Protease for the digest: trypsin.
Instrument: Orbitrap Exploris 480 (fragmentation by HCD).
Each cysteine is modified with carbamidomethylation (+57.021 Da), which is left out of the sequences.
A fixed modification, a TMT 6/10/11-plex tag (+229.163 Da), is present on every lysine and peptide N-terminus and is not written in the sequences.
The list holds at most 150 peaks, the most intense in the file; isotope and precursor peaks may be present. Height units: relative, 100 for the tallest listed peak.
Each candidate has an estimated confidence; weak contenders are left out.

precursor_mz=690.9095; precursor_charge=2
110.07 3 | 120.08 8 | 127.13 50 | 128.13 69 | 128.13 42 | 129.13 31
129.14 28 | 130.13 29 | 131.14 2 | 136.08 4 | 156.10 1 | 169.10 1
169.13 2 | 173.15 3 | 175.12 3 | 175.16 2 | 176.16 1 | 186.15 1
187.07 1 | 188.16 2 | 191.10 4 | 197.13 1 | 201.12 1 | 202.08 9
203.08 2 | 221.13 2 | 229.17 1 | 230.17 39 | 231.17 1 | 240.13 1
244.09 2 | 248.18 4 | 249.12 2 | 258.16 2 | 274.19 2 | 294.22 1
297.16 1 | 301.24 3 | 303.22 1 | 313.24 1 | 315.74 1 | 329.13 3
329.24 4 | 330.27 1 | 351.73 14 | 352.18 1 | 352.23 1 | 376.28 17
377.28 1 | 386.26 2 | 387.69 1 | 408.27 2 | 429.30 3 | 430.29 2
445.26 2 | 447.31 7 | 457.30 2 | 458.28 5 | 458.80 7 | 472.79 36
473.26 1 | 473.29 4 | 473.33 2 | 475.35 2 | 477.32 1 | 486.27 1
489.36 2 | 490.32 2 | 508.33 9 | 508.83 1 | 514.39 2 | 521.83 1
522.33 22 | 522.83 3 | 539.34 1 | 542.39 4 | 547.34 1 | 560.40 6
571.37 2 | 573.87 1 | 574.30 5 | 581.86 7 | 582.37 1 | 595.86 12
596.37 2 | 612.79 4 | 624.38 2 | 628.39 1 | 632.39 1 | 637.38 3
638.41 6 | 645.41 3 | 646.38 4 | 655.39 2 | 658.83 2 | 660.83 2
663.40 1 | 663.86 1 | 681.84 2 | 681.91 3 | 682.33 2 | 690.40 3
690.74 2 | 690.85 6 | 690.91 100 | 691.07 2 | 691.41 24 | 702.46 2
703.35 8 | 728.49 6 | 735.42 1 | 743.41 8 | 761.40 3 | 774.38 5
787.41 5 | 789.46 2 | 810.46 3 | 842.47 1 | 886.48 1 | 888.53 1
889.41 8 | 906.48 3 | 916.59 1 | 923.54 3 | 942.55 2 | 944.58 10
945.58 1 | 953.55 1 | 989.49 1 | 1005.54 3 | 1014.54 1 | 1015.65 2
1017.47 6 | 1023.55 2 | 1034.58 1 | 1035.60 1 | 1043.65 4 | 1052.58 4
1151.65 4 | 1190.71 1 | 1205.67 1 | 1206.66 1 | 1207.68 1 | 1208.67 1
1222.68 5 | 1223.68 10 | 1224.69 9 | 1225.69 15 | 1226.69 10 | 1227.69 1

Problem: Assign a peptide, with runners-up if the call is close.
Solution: VELGDYVK [high, 98%]

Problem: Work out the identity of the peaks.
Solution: 127.13 [tag reporter] | 128.13 [tag reporter] | 128.13 [tag reporter] | 129.13 [tag reporter] | 129.14 [tag reporter] | 130.13 [tag reporter] | 131.14 [tag reporter] | 136.08 [Imm-Y] | 230.17 [cleaved tag] | 231.17 [cleaved tag 13C] | 301.24 [a1] | 329.24 [b1] | 376.28 [y1] | 377.28 [y1 13C] | 430.29 [a2] | 458.28 [b2] | 475.35 [y2] | 571.37 [b3] | 628.39 [b4] | 638.41 [y3] | 681.91 [parent-H2O^2+] | 690.91 [parent^2+] | 691.41 [parent^2+ 13C] | 735.42 [y4-H2O] | 743.41 [b5] | 810.46 [y5] | 906.48 [b6] | 923.54 [y6] | 1005.54 [b7] | 1034.58 [y7-H2O] | 1052.58 [y7]

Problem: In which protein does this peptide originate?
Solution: Efflux RND transporter periplasmic adaptor subunit (EG352_12340, A0AAD0YX19, Chryseobacterium indologenes), residues 85 to 92; the same sequence is also encoded elsewhere (other genes: 1).

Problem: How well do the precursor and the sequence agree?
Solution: Since the calculated m/z is 690.9106, the error works out to -1.6 ppm.

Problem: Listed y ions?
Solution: y1, y2, y3, y5, y6 and y7.

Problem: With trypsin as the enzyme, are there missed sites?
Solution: Missed cleavages: none.